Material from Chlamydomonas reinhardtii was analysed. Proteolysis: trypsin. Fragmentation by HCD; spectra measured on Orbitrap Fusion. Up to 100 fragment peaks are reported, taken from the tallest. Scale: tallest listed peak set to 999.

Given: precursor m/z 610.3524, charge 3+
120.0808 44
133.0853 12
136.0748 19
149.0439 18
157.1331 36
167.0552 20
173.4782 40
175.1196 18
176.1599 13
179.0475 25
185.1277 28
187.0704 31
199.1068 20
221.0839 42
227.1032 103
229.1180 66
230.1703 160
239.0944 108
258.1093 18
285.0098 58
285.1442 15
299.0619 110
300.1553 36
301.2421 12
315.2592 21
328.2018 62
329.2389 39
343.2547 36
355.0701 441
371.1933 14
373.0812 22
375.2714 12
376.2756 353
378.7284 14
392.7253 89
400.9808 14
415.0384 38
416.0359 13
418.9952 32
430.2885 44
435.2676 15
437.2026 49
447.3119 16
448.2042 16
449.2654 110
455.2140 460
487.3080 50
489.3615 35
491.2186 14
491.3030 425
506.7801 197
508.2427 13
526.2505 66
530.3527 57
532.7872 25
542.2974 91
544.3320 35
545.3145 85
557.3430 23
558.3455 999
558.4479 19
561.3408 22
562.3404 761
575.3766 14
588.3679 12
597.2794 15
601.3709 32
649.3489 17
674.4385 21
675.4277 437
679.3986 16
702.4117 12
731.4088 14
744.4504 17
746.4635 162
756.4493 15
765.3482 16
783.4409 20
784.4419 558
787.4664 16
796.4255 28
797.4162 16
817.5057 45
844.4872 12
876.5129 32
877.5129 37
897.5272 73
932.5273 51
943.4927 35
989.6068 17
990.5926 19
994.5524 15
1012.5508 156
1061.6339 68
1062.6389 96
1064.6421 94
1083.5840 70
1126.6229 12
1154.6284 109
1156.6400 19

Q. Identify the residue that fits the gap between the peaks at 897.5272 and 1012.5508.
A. The difference is 115.0236, which corresponds to aspartate (D), residue mass 115.0269.

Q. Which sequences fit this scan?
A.
- [+229.1629]-VTGAPELDAALADK[+229.1629] (prob. 0.99)

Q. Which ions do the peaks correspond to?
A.
int AL-CO	157.13
int AL	185.13
int DA	187.07
int PE-CO	199.11
int PE	227.10
int LD	229.12
intact tag	230.17
int DAA	258.11
int LDA	300.16
a1	301.24
b1	329.24
int LDAA	371.19
y1	376.28
b2	430.29
int PELD	455.21
b3	487.31
y2	491.30
int PELDA	526.25
a4	530.35
y3-H2O	544.33
y3-NH3	545.31
b4	558.35
y3	562.34
y4	675.43
y5	746.46
a6	756.45
b6	784.44
y6	817.51
b7	897.53
y7	932.53
b8	1012.55
b9	1083.58
b10	1154.63
y9-H2O	1156.64

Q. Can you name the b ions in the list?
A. b1, b2, b3, b4, b6, b7, b8, b9 and b10.

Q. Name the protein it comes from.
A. NADH:ubiquinone reductase (non-electrogenic) (CHLRE_19g750547v5, A0A2K3CNE3), residues 549 to 562.